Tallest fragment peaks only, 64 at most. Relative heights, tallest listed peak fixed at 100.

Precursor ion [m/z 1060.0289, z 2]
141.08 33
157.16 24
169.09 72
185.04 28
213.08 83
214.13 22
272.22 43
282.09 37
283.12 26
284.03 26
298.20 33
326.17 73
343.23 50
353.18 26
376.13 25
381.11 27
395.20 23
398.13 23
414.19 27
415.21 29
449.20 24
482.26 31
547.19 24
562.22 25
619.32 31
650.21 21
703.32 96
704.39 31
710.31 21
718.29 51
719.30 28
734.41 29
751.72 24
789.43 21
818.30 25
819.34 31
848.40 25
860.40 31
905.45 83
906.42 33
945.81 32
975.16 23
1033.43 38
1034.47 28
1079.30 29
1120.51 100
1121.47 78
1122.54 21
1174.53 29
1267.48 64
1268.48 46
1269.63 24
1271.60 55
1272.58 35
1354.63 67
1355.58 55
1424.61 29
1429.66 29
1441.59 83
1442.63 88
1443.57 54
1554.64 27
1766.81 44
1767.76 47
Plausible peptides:
* ALPAPDISSFSQSDNFVAPR (99%)
Modifications: none
Molecular formula: C94H143N25O31
Calculated monoisotopic mass: 2118.0382 Da
Share of listed intensity explained: 54%
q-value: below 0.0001
Protein: Amino acid adenylation domain (Tery_2968, Q110E8)
Position in protein: 964-983
Protein's organism: Trichodesmium erythraeum
Fragment matches:
  157.16 a2 or y1-18
  185.04 b2
  272.22 y2
  282.09 b3
  326.17 y3-17
  343.23 y3
  353.18 b4
  547.19 b6-18
  703.32 y6
  704.39 y6 M+1
  818.30 y7
  905.45 y8
  906.42 y8 M+1
  1033.43 y9
  1034.47 y9 M+1
  1120.51 y10
  1121.47 y10 M+1
  1267.48 y11
  1268.48 y11 M+1
  1354.63 y12
  1355.58 y12 M+1
  1424.61 y13-17
  1441.59 y13
  1442.63 y13 M+1
  1554.64 y14
  1766.81 y16
  1767.76 y16 M+1

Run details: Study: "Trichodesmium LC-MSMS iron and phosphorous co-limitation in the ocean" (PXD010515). Sample species: Trichodesmium erythraeum IMS101. Conditions of this sample: strain: IMS101. Cleaved with trypsin. The instrument used was Orbitrap Fusion. MS2 resolution: low (0.5 m/z tolerance).